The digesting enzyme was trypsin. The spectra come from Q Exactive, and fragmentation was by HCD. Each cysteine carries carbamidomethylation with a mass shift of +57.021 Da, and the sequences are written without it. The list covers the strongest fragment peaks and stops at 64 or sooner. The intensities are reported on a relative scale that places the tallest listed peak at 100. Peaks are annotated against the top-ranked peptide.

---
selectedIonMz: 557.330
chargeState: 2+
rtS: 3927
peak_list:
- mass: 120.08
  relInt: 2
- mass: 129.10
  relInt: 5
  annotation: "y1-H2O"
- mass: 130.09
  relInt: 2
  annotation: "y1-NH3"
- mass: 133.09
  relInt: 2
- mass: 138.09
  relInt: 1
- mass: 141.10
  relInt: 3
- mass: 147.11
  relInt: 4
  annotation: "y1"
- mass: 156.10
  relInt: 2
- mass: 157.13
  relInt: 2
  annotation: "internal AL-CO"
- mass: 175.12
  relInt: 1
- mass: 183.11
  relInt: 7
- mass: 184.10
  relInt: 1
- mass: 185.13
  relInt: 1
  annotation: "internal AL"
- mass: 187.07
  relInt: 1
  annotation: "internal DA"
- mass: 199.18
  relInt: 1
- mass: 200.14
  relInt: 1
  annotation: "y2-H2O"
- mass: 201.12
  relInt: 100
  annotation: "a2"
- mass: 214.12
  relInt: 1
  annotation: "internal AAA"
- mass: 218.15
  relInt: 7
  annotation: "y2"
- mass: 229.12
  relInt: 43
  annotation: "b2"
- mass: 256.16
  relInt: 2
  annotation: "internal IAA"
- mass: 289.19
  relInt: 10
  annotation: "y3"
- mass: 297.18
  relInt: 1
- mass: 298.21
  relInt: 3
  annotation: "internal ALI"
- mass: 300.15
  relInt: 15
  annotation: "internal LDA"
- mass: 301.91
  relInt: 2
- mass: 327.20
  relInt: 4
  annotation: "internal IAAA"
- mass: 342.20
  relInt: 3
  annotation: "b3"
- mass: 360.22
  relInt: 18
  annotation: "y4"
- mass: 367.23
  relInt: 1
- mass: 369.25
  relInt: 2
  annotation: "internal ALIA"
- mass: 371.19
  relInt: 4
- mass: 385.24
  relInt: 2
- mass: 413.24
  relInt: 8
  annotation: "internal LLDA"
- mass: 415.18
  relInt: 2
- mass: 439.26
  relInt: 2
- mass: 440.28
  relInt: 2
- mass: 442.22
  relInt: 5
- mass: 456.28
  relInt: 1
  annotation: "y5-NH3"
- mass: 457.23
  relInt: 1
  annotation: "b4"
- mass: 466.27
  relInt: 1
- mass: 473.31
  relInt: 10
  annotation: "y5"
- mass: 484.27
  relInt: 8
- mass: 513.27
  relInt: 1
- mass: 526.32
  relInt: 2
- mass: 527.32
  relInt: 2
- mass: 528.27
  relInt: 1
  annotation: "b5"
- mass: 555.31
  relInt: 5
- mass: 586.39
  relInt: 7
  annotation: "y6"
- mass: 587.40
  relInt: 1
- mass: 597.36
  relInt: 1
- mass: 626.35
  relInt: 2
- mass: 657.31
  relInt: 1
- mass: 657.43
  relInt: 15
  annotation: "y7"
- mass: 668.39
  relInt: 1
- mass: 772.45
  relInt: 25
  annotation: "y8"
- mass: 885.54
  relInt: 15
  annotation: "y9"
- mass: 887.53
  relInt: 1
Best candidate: DLLDALIAAAK - 99%
Chemical formula: C50H88N12O16
Intensity explained: 81%
Residues the ladder does not order: D1-L2